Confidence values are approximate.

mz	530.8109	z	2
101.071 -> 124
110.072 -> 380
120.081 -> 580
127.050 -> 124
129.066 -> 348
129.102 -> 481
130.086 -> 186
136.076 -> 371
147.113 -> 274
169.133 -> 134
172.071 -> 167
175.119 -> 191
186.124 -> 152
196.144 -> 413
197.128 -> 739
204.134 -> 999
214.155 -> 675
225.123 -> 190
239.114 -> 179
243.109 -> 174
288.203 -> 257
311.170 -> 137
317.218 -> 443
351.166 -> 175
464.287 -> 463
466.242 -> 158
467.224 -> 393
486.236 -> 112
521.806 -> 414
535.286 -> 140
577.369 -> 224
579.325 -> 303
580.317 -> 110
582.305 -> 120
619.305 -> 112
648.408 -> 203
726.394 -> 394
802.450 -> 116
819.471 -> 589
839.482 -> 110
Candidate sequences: {"QIGNALFIGK": "confident"}
Share of listed intensity explained: 66%
Bonds covered: 7 of 9
Protein's organism: Homo sapiens
Observed mass: 1059.607 Da
Peaks accounted for:
* 101.071 = a1
* 120.081 = immonium F
* 129.102 = y1-H2O
* 130.086 = y1-NH3
* 147.113 = y1
* 172.071 = internal-GN
* 186.124 = y2-H2O
* 204.134 = y2
* 214.155 = a2
* 225.123 = b2-NH3
* 243.109 = internal-GNA
* 317.218 = y3
* 464.287 = y4
* 466.242 = b5-H2O
* 467.224 = b5-NH3
* 521.806 = precursor-H2O²⁺
* 577.369 = y5
* 579.325 = b6-H2O
* 648.408 = y6
* 726.394 = b7-H2O
* 802.450 = y8-NH3
* 819.471 = y8
* 839.482 = b8-H2O

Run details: Sample origin: Homo sapiens. Conditions of this sample: extract: depleted plasma, basic reversed-phase peptide fraction; fraction: 4. Fragmentation = HCD.